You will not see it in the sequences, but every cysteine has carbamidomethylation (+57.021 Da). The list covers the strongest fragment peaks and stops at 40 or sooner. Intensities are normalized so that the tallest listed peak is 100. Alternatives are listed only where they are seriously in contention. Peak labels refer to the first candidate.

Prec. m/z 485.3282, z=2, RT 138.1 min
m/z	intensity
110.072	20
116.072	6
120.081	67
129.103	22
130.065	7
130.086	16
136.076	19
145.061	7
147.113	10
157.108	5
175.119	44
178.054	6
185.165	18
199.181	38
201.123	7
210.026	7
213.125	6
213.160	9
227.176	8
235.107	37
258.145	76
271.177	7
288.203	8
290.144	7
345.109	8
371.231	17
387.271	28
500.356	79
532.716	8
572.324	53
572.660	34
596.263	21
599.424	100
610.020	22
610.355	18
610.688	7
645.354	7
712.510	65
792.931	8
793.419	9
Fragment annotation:
175.12 → y(1) +R
288.20 → y(2) +I
387.27 → y(3) +V
500.36 → y(4) +L
599.42 → y(5) +V
712.51 → y(6) +L
145.06 → b(2) +SG
258.15 → b(3) +L
371.23 → b(4) +L
157.11 → y(1)-H2O
271.18 → y(2)-NH3
185.17 → int(LV-CO)
199.18 → int(LL-CO)
213.16 → int(LV)
227.18 → int(LL)
Best match: SGLLVLVIR
Conf.: 0.99
Runners-up: none close
Mods: none | Chemical formula: C45H84N12O11 | Calculated mass: 968.6383 Da | Precursor error: +3.7 ppm | Bonds covered: 7 of 8 | Protein match: Obscurin (OBSCN, Q5VST9) | Protein's organism: Homo sapiens | Order taken from the database: S1-G2

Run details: Species listed for the study: Homo sapiens and Mus musculus. The sample: material: iPSC-derived cardiomyocytes; time: day 39 of differentiation; extract: mitochondria-enriched protein extract. The peptides come from proteins digested with trypsin. Recorded on Q Exactive.